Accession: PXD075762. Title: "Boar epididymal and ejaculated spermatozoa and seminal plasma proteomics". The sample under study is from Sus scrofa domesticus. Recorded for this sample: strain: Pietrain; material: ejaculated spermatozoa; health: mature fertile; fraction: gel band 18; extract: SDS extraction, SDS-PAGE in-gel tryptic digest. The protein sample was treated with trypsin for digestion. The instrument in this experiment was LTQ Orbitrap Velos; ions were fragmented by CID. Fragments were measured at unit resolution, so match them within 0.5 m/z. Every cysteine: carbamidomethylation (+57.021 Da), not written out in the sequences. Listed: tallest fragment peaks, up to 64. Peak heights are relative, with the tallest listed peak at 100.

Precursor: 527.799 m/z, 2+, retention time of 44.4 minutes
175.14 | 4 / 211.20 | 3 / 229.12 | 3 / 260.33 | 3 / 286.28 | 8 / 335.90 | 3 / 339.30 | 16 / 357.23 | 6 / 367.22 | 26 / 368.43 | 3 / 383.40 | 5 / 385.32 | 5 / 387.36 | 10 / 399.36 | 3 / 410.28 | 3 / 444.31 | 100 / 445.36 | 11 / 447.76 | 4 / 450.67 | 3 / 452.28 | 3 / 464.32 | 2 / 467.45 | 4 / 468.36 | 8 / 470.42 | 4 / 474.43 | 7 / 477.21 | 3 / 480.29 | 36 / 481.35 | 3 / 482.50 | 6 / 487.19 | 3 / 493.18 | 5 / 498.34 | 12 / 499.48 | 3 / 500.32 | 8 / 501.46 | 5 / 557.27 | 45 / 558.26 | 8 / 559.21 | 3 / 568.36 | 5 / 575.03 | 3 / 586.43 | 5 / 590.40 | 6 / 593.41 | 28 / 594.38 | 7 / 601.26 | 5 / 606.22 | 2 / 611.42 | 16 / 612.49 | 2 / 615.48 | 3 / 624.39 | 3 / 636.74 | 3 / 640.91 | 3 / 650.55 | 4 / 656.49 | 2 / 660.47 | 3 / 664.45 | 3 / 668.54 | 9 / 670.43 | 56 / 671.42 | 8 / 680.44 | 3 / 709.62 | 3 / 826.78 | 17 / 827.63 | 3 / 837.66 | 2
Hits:
1. EVGVLIGPDR (99%)
Modified residues: none; Chemical formula: C46H79N13O15; Calculated monoisotopic mass: 1053.5819 Da; Explained intensity: 73%; Cleavages seen: 7 of 9; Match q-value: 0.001; From protein: Profilin (PFN3, K4IWU4); Species: Sus scrofa; Observed mass: 1053.583 Da; Peptide ends: one end was not made by the enzyme
Interpreted peaks: 175.14 is y1, 211.20 is b2-H2O, 229.12 is b2, 286.28 is b3, 357.23 is a4, 367.22 is b4-H2O, 385.32 is b4, 387.36 is y3, 444.31 is y4, 445.36 is y4 iso1, 480.29 is b5-H2O, 481.35 is b5-H2O iso1, 498.34 is b5, 499.48 is b5 iso1, 557.27 is y5, 558.26 is y5 iso1, 593.41 is b6-H2O, 594.38 is b6-H2O iso1, 611.42 is b6, 612.49 is b6 iso1, 650.55 is b7-H2O, 668.54 is b7, 670.43 is y6, 671.42 is y6 iso1, 826.78 is y8, 827.63 is y8 iso1